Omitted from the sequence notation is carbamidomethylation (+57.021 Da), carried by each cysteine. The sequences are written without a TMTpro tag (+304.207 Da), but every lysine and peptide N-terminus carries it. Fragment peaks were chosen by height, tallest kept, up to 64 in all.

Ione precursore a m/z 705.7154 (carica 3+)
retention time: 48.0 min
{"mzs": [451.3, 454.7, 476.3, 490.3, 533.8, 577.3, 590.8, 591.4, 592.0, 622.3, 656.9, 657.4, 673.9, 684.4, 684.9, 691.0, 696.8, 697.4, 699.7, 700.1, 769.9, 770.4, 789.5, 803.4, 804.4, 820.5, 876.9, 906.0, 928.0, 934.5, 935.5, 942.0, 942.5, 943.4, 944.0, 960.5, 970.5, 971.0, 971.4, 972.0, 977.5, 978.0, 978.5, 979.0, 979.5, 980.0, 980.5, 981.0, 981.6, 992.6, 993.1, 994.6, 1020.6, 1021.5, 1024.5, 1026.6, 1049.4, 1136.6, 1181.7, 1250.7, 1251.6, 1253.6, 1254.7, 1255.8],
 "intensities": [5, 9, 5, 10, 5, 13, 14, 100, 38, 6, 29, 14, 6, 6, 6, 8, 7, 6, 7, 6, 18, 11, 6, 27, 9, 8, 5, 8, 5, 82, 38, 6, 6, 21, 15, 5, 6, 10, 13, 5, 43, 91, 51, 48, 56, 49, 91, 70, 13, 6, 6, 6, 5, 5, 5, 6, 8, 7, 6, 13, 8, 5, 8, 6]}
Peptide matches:
1. GKNASDMPETITSR, 99%
Matched intensity: 37% | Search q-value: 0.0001 | Protein: Signal peptide peptidase (HM13, Q8TCT9) | Residues: 60-73 | Species: Homo sapiens | Neutral mass: 2114.124 Da
Fragment matches: 454.7: b3^2 | 476.3: y4 | 490.3: b4^2 | 533.8: b5^2 | 577.3: y5 | 591.4: b6^2 | 656.9: b7^2 | 769.9: b9^2 | 803.4: y7 | 804.4: y7 isotope | 820.5: b10^2 | 876.9: b11^2 | 934.5: y8 | 935.5: y8 isotope | 971.4: b13^2 | 979.5: b4 | 1049.4: y9 | 1136.6: y10 | 1181.7: b6

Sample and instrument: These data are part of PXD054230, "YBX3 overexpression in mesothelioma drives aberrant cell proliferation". The analysed material came from Homo sapiens. Sample conditions: material: cultured cells; mixed conditions: mesothelioma patient-derived cell lines 7T, 8T, 13T and healthy primary control cells. Proteins were digested with trypsin. MS instrument: Orbitrap Fusion Lumos | fragmentation: CID. Expect fragment mass errors of up to 0.5 m/z.